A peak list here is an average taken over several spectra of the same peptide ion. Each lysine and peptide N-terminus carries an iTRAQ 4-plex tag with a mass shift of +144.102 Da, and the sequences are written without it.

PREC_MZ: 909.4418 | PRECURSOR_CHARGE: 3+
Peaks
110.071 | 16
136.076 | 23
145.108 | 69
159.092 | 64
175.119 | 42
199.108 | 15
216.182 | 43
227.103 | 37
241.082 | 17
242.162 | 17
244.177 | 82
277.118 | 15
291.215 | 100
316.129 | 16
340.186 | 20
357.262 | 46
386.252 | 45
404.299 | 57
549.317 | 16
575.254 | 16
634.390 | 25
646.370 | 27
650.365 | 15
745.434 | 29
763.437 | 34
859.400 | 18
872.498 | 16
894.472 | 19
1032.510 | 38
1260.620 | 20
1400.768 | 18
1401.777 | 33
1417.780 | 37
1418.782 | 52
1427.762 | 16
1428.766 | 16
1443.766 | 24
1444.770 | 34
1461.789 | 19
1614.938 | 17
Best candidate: LQPYVDGDVEWEEQMETEIK - 99%
Formula: C115[13C]6H184N26[15N]2O41S | Matched intensity: 44% | Order taken from the database: L1-Q2, P3-Y4, D6-D8, V9-E10, W11-Q14, T17-E18
Peaks accounted for: 136.076 is imm Y, 145.108 is tag ion, 159.092 is imm W, 291.215 is y1, 386.252 is b2, 404.299 is y2, 634.390 is y4, 646.370 is b4, 745.434 is b5, 763.437 is y5, 894.472 is y6, 1032.510 is b8, 1260.620 is b10

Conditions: The origin of the sample is Plasmodium falciparum. Fragmented using HCD.